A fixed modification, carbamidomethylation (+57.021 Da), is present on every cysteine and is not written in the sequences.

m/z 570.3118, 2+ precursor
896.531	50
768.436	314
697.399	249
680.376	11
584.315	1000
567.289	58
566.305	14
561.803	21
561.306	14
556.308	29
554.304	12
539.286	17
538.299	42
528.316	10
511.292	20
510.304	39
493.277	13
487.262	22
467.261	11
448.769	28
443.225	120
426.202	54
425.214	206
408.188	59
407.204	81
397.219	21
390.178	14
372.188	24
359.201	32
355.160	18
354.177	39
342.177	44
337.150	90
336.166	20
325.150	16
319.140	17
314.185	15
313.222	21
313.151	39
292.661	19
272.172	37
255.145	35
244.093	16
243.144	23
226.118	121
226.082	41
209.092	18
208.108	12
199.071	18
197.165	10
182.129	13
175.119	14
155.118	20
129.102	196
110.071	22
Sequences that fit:
1) ENKAIPQSPR (0.99)
PTMs: none
Calculated mass: 1138.6095 Da
Error: -0.4 ppm
Share of listed intensity explained: 80%
Order not shown by the fragments: E1-N2
Identified fragments:
  175.119 y1
  226.082 b2-H2O
  226.118 internal PQ
  243.144 internal NK
  244.093 b2
  255.145 y2-NH3
  272.172 y2
  292.661 y5++
  313.151 internal PQS
  313.222 internal KAI
  314.185 internal NKA
  342.177 y3-NH3
  354.177 b3-H2O
  355.160 b3-NH3
  359.201 y3
  372.188 b3
  425.214 b4-H2O
  426.202 b4-NH3
  443.225 b4
  448.769 y8++
  487.262 y4
  528.316 a5
  538.299 b5-H2O
  539.286 b5-NH3
  556.308 b5
  561.306 parent-H2O++
  561.803 parent-NH3++
  566.305 y5-H2O
  567.289 y5-NH3
  584.315 y5
  680.376 y6-NH3
  697.399 y6
  768.436 y7
  896.531 y8

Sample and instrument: Experimental condition: run type: standard. How were the ions fragmented? By HCD. Sample: chemically synthesised peptides.